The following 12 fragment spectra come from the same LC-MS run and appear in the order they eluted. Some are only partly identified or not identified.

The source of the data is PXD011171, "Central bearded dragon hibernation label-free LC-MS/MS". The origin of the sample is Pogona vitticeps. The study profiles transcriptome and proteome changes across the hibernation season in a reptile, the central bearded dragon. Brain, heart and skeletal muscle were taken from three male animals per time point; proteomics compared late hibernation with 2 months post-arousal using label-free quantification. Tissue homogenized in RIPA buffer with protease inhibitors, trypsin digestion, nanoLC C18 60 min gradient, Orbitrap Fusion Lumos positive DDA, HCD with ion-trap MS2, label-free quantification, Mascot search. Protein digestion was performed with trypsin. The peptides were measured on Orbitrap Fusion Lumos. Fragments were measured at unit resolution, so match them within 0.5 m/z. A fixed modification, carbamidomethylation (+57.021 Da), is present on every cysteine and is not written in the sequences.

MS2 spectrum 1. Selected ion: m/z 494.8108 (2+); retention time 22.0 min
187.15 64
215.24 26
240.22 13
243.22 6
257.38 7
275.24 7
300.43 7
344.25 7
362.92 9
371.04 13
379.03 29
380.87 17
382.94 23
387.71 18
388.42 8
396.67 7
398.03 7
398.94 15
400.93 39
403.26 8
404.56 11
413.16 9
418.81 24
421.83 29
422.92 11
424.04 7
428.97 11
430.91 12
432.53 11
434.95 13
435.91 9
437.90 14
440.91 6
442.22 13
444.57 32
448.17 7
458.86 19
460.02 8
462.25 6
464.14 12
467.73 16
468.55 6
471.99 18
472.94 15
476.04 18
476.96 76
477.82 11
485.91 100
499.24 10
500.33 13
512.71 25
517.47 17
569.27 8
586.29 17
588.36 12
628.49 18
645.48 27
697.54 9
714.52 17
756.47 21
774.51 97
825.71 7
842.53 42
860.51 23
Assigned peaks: none
Proposed peptides: no peptide assigned

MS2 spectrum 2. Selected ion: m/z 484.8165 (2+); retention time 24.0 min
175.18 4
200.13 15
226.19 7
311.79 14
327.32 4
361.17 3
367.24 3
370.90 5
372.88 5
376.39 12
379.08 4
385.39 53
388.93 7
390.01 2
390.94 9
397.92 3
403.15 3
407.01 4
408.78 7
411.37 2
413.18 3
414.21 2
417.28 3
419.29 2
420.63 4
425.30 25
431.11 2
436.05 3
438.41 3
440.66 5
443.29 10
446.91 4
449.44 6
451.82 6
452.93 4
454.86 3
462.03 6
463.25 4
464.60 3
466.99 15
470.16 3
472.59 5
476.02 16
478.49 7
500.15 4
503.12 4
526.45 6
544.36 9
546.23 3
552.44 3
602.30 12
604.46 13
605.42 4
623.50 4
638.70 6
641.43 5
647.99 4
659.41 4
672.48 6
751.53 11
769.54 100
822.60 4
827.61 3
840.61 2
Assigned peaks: 443.29 (y4) | 544.36 (y5 +T) | 672.48 (y6 +K) | 769.54 (y7 +P) | 385.39 (y7++) | 200.13 (b2 +AK) | 425.30 (b4 +PK) | 623.50 (b6 +TP) | 751.53 (b7 +K) | 822.60 (b8 +A) | 376.39 (b7++ or y7-H2O++) | 476.02 (parent-H2O++)
Proposed peptides:
  AKPKTPKAK [secure, 98%]
Bonds covered: 7 of 8

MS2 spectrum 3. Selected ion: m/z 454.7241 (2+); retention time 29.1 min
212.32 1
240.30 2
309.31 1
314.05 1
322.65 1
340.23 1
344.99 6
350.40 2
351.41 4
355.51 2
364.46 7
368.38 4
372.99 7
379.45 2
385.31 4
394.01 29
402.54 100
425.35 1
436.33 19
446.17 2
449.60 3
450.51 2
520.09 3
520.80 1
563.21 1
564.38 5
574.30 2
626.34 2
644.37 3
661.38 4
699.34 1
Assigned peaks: none
Proposed peptides: no peptide assigned

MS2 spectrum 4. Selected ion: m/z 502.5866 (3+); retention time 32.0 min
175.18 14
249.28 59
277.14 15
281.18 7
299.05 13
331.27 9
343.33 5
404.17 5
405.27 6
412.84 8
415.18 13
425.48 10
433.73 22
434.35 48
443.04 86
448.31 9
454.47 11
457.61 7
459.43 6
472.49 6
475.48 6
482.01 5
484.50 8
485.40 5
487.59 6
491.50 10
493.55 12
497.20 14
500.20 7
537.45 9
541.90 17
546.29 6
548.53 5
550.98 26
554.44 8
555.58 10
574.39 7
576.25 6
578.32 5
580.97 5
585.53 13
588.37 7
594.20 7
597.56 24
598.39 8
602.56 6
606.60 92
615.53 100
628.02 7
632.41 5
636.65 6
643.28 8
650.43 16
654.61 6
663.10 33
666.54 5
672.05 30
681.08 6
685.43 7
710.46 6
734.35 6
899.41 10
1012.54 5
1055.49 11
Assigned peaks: 175.18 (y1 +R) | 331.27 (y2 +R) | 443.04 (y7++) | 500.20 (y8++ +D) | 550.98 (y9++ +T) | 615.53 (y10++ +E) | 672.05 (y11++ +I) | 448.31 (y11+++) | 277.14 (b2 +YI) | 588.37 (b10++) | 666.54 (b11++ +R) | 433.73 (y7-H2O++) | 491.50 (y8-H2O++) | 541.90 (y9-H2O++) | 663.10 (y11-H2O++) | 249.28 (a2)
Proposed peptides:
  YIETDPANRDRR [probable, 95%]
Bonds covered: 7 of 11

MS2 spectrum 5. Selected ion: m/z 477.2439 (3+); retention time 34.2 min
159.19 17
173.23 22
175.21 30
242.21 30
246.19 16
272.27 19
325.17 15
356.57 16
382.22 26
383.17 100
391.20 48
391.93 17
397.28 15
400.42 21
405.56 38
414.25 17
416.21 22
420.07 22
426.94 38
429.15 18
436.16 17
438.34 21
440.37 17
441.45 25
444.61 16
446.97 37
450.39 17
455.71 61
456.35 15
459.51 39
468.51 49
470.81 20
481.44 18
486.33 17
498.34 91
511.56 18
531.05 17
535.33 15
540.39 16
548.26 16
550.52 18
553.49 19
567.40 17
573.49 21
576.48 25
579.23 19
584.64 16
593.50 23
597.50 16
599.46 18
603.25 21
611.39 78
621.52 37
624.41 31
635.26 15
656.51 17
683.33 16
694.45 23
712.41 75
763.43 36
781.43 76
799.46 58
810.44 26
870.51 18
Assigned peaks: 621.52 (y10++) | 416.21 (b4) | 579.23 (b5 +Y) | 781.43 (b7 +AM) | 455.71 (b8++ +K) | 391.20 (b7++ or y6++)
Proposed peptides:
  TSQVYAMKIM[Oxidation]NK [uncertain, 55%]

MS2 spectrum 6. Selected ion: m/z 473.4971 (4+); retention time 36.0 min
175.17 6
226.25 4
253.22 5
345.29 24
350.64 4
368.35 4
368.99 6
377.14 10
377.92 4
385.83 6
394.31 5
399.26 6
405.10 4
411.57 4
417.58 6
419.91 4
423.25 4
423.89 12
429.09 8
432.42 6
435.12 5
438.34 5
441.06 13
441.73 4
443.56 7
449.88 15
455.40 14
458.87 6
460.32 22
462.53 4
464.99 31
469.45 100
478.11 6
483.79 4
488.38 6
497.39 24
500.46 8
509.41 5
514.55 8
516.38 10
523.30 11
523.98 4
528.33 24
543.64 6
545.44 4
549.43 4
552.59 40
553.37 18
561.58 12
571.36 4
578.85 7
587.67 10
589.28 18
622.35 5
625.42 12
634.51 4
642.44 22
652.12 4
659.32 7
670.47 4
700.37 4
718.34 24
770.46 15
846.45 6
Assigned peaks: 175.17 (y1 +R) | 345.29 (y3 +GL) | 523.30 (b6) | 552.59 (b12++) | 455.40 (y4-H2O) | 770.46 (y7-NH3)
Proposed peptides:
  DGVPGPPGIQGEKGEQGLR [probable, 85%]
Bonds covered: 4 of 18
Taxon: Pogona vitticeps

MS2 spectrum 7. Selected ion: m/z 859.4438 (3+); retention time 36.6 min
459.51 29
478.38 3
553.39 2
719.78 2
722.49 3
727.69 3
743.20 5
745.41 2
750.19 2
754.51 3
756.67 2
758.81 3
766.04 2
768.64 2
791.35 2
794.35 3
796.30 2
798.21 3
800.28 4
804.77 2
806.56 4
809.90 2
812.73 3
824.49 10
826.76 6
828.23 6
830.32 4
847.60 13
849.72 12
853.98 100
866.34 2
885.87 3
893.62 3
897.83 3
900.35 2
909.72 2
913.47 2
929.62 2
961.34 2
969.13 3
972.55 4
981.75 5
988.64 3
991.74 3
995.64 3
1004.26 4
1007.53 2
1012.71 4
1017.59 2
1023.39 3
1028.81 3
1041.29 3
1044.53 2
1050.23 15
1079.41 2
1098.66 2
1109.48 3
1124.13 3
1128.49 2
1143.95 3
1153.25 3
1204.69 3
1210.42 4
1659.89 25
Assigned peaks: none
Proposed peptides: no peptide assigned

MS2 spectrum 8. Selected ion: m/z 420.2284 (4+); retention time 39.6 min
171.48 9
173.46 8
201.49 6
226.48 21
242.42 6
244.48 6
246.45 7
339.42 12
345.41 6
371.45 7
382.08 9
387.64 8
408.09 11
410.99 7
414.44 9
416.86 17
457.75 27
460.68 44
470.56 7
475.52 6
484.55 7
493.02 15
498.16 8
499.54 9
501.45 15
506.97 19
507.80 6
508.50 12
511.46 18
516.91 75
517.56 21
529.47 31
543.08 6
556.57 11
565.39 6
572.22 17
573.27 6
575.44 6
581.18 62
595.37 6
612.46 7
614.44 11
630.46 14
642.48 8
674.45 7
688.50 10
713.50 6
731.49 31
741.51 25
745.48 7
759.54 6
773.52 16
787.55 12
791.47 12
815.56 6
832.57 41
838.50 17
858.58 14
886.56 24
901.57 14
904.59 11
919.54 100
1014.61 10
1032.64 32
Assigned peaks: none
Proposed peptides: not identified

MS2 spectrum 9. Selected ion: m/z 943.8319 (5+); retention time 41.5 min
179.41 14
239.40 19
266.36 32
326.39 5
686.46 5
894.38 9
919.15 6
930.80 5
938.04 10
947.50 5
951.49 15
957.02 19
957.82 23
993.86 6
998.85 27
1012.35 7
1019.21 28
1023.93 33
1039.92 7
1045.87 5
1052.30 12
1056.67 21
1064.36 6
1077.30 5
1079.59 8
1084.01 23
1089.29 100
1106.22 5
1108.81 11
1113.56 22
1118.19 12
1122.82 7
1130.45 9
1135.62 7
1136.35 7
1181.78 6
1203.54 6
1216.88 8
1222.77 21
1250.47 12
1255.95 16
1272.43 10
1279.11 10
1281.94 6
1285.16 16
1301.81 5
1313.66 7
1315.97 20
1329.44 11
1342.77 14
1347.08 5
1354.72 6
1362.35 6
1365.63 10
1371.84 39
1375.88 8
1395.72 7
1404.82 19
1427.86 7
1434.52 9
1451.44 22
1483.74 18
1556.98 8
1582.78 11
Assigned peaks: none
Proposed peptides: no confident match

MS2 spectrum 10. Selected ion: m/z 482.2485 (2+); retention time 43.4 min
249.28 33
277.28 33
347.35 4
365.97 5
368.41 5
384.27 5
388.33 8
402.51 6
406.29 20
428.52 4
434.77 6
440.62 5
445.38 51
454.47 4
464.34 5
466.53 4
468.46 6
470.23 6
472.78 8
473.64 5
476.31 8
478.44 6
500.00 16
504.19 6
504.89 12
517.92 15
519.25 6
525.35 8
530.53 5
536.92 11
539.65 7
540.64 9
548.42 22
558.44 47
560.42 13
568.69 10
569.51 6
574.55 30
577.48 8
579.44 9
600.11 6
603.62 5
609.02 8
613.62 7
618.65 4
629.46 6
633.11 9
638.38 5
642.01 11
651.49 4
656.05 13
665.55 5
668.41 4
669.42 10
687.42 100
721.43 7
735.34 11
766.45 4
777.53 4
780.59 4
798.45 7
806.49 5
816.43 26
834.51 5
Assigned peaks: 402.51 (y3 +VQR) | 574.55 (y5 +DG) | 687.42 (y6 +I) | 834.51 (y7 +F) | 277.28 (b2 +EF) | 384.27 (y3-H2O) | 669.42 (y6-H2O) | 816.43 (y7-H2O) | 249.28 (a2)
Proposed peptides:
  EFIDGVQR [uncertain, 45%]

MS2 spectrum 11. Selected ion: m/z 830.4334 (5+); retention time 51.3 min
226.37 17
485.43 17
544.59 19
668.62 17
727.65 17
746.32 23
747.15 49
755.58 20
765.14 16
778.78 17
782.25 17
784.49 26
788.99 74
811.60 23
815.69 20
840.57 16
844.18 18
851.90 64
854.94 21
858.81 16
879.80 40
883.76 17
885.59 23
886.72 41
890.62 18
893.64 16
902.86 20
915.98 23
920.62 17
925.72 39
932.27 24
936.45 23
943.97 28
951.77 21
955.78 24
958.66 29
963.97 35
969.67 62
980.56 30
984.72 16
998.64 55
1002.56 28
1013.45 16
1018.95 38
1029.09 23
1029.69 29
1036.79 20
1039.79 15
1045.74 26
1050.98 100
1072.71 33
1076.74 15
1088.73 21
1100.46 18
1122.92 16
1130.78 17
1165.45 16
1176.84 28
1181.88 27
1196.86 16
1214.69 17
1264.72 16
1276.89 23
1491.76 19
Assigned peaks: none
Proposed peptides: unknown

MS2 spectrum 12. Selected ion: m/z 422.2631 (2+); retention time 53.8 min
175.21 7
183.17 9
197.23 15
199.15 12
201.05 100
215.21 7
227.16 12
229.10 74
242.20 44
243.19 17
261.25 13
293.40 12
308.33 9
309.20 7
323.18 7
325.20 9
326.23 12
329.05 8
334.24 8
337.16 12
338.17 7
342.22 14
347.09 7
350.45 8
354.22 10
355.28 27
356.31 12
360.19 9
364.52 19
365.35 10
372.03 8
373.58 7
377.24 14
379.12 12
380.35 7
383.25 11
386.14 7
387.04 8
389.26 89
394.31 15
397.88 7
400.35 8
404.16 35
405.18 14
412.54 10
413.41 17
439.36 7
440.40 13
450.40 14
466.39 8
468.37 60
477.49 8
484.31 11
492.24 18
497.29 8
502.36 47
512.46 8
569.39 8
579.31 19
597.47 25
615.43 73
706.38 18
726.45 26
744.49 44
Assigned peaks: none
Proposed peptides: unknown